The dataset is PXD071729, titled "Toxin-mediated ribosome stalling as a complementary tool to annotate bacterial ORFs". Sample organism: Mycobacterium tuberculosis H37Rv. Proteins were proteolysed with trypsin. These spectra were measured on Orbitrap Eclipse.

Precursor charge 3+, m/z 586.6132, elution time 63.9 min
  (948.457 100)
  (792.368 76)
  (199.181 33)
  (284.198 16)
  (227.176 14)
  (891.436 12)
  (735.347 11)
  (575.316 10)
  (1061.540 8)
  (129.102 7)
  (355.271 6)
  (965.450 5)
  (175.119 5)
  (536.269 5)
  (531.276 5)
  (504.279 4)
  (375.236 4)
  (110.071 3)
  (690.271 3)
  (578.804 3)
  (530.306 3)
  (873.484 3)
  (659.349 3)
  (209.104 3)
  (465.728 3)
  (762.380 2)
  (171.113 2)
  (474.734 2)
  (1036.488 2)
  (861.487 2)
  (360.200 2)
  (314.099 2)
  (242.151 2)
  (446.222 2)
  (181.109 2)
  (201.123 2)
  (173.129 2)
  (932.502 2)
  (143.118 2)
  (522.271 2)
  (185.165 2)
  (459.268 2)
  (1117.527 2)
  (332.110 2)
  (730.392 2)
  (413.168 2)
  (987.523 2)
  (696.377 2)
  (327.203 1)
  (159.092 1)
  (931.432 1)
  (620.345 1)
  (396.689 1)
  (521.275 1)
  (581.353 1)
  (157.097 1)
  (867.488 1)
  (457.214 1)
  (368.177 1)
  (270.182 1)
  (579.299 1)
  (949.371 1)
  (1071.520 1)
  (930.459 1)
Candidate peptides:
* RTSDDDMAGLDLGHVR [good, 90%]
Modifications: none
Elemental formula: C70H116N24O27S
Share of listed intensity explained: 23%
Bonds covered: 5 of 15
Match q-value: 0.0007
Protein match: 4-hydroxyphenylalkanoate adenylyltransferase (fadD29, P95141)
Observed mass: 1756.818 Da
Stretches of unproven order: R1-D6, M7-G9, L12-V15
Peak labels: 110.071 [H immonium], 175.119 [y1], 242.151 [internal-AGL], 581.353 [y5], 690.271 [b6], 696.377 [y6], 792.368 [b15++], 949.371 [b9]
Probable co-eluting peptide: DDTVIVDGGGTAEAVANR, 3+, precursor 587.29. Ions: 332.110 [b3], 360.200 [y3], 459.268 [y4], 530.306 [y5], 659.349 [y6], 1117.527 [y12]